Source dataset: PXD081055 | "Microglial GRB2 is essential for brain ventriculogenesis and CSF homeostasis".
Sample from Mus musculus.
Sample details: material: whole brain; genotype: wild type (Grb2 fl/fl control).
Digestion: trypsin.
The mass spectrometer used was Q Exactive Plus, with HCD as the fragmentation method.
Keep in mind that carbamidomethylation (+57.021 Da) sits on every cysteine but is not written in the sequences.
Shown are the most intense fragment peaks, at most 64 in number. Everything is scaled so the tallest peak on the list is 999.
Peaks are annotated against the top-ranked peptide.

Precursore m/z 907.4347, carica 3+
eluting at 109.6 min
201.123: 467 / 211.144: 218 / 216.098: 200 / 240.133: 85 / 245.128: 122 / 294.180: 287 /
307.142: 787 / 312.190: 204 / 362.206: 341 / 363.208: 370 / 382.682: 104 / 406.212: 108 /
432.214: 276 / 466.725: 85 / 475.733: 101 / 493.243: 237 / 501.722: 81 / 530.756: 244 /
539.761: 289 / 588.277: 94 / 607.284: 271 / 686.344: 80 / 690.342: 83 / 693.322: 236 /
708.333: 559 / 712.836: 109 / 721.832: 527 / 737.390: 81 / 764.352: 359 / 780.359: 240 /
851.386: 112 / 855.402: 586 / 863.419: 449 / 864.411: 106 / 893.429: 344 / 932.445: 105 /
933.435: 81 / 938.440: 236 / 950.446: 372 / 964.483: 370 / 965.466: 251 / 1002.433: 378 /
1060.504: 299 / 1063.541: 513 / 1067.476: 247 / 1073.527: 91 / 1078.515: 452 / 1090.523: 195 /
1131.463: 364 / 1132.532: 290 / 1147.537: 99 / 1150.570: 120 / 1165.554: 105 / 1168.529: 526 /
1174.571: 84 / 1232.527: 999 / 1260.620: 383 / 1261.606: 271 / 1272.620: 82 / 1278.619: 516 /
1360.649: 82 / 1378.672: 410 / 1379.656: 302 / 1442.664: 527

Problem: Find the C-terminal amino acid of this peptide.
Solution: K, lysine.

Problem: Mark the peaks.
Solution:
ion	m/z
y10	1232.53
y2	307.14
y7	855.40
y6	708.33
y12++	721.83
y12	1442.66
y10-CH4SO	1168.53
b12	1278.62
b10	1063.54
b2	201.12
y12-CH4SO	1378.67
b12-H2O	1260.62
y8	1002.43
b9	964.48
y9	1131.46
b8	893.43
PLT-H2O internal	294.18
y5	607.28
b12-NH3	1261.61
y9-CH4SO	1067.48
b7	780.36
y4	493.24
PEDTHL internal	693.32
y8-CH4SO	938.44
PL internal	211.14
PLT internal	312.19
SQ internal	216.10
b11	1150.57
y12-H2O++	712.84
y3	406.21
y20++	1147.54
precursor++	1360.65
y8++	501.72

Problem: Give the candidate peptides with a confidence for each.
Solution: ISPEDTHLAVSQPLTEM(+15.99)FTNSVCK [0.99]